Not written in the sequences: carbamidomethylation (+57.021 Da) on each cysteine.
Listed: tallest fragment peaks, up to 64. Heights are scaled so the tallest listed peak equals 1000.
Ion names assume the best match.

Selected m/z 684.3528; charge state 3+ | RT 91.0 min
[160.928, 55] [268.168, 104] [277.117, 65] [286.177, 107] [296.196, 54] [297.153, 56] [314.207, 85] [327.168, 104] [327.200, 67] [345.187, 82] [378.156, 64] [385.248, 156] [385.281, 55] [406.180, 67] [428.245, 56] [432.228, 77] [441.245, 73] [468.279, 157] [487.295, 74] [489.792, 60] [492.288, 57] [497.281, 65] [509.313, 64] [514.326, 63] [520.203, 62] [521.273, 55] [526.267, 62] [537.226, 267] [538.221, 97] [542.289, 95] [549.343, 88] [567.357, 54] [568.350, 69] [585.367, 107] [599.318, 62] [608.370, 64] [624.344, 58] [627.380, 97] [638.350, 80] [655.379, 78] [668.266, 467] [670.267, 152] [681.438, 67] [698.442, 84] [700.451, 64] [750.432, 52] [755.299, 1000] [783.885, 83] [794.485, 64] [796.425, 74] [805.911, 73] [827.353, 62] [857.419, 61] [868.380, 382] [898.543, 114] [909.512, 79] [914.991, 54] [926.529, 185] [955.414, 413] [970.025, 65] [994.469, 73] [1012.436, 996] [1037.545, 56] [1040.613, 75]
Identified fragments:
- 755.299: y6
- 1012.436: y9
- 668.266: y5
- 955.414: y8
- 868.380: y7
- 537.226: y4
- 926.529: b9
- 468.279: b5-H2O
- 385.248: b4
- 286.177: b3
- 585.367: b6
- 268.168: b3-H2O
- 314.207: internal-TLV
- 698.442: b7
- 909.512: b9-NH3
- 441.245: internal-VLNN
- 327.200: internal-VLN
- 406.180: y3
- 378.156: y6^2
- 794.485: b8-H2O
- 520.203: y4-NH3
- 296.196: internal-TLV-H2O
- 567.357: b6-H2O
Assignment: ATLVTVLNNIGSISMMCAR (confidence 99%)
Modified residues: only the fixed ones; Error: -0.4 ppm; Bonds covered: 12 of 18; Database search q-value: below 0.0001

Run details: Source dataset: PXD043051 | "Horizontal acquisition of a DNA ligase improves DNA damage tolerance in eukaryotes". Species of origin: Adineta vaga. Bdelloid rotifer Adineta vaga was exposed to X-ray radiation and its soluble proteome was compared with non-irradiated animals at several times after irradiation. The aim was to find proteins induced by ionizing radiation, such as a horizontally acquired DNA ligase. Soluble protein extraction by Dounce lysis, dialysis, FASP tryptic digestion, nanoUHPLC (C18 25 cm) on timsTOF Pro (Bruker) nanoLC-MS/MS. Enzyme: trypsin. These spectra were measured on timsTOF Pro.